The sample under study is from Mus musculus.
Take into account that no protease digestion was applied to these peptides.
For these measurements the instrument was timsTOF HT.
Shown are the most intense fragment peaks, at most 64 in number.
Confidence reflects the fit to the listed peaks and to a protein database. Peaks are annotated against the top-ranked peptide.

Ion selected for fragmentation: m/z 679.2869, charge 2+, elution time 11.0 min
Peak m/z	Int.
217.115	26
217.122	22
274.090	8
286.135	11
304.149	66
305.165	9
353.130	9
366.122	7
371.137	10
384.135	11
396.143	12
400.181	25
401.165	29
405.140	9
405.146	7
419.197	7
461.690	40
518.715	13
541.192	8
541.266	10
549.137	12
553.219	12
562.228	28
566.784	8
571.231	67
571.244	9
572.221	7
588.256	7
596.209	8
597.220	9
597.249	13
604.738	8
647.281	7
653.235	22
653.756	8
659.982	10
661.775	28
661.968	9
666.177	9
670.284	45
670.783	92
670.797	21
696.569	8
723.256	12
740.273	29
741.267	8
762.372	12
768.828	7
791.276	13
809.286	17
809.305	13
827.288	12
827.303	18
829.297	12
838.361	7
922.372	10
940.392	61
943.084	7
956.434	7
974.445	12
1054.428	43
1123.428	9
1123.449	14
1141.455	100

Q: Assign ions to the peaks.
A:
217.115 → y2 +PT
304.149 → y3 +S
762.372 → y8
974.445 → y10 +PD
384.135 → b3 +HMD
596.209 → b5 +PD
653.235 → b6 +G
740.273 → b7 +S
827.303 → b8 +S
940.392 → b9 +I
1054.428 → b10 +N
1141.455 → b11 +S
571.231 → b11²⁺
286.135 → y3-H2O
400.181 → y4-H2O
401.165 → y4-NH3
956.434 → y10-H2O
366.122 → b3-H2O
809.286 → b8-H2O
405.146 → b8-H2O²⁺
922.372 → b9-H2O
461.690 → b9-H2O²⁺
518.715 → b10-H2O²⁺
1123.449 → b11-H2O
562.228 → b11-H2O²⁺
670.284 → precursor-H2O²⁺
670.783 → precursor-NH3²⁺

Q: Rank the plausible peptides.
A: HMDPDGSSINSPT
Posterior probability: 99%
Alternatives: none in contention

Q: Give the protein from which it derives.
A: Ribonuclease pancreatic (Rnase1, P00683), residues 37 to 49.

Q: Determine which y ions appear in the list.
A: y2, y3, y8 and y10.